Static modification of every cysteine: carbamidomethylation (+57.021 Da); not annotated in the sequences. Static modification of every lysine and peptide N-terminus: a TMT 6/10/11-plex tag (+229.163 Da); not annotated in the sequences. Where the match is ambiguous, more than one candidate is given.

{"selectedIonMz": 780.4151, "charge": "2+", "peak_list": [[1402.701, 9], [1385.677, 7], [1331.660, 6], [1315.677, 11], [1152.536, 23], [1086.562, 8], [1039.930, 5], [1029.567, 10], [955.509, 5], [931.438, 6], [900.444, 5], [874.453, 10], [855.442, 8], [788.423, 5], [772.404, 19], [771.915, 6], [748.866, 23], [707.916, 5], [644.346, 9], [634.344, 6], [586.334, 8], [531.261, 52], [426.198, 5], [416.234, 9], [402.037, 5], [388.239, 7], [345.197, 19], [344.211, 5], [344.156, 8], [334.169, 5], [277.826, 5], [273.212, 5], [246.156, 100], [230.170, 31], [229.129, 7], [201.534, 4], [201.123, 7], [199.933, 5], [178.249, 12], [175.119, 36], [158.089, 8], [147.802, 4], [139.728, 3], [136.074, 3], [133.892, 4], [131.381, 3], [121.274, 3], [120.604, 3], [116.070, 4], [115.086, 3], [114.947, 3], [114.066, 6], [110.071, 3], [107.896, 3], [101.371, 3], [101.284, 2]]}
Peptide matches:
1) GEDIQTVNIDAR 0.99
PTMs: only the fixed ones
Chemical formula: C62[13C]4H111N18[15N]O24
Calculated monoisotopic mass: 1558.8154 Da
Share of listed intensity explained: 55%
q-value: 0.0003
From protein: Sickle tail protein homolog (KIAA1217, Q5T5P2)
Protein positions: 1408-1419
Neutral mass: 1558.816 Da
Order not shown by the fragments: G1-E2, T6-N8, I9-D10
Ions assigned: 175.119 is y1, 201.123 is int TV, 229.129 is y2-NH3, 230.170 is whole tag, 246.156 is y2, 344.156 is y3-NH3, 388.239 is a2, 416.234 is b2, 531.261 is b3, 644.346 is b4, 772.404 is b5, 788.423 is y7, 855.442 is b6-H2O, 1029.567 is y9, 1086.562 is b8

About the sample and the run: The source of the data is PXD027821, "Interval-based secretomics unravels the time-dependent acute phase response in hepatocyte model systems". The biological material was derived from Homo sapiens. Conditions of this sample: material: secretome (cell culture supernatant). Digestion was done with trypsin. Data acquired on Q Exactive.